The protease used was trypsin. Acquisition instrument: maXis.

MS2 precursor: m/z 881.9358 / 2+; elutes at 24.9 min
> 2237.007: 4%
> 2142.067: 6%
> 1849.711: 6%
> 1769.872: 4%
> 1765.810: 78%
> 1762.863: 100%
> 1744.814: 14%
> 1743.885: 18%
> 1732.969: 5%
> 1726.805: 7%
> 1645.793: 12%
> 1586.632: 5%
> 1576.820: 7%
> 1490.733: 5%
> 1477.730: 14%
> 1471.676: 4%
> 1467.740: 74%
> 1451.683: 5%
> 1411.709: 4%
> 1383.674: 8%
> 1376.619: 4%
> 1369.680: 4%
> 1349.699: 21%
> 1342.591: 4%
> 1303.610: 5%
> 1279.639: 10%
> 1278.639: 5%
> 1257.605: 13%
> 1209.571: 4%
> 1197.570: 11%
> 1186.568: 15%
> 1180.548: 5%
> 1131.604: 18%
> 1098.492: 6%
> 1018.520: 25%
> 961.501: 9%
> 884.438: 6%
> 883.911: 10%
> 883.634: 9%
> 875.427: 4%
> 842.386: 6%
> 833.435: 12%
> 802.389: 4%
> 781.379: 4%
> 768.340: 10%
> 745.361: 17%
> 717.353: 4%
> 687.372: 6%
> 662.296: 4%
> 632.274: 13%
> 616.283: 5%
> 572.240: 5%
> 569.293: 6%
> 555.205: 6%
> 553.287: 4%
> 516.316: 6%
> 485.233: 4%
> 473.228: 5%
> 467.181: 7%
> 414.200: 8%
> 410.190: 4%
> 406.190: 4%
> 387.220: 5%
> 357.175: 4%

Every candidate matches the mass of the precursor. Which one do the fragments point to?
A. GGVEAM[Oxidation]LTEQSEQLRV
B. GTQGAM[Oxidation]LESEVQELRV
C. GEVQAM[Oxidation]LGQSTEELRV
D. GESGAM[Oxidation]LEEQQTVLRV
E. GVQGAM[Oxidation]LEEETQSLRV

Answer C: GEVQAM[Oxidation]LGQSTEELRV.

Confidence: almost certain
Annotated peaks: 414.200 = b4, 473.228 = int TEEL, 485.233 = b5, 516.316 = y4, 632.274 = b6, 745.361 = b7, 802.389 = b8, 833.435 = y7, 961.501 = y8, 1018.520 = y9, 1131.604 = y10, 1278.639 = y11, 1349.699 = y12, 1376.619 = b13, 1471.676 = b14-H2O, 1477.730 = y13, 1576.820 = y14, 1645.793 = b15, 1762.863 = prec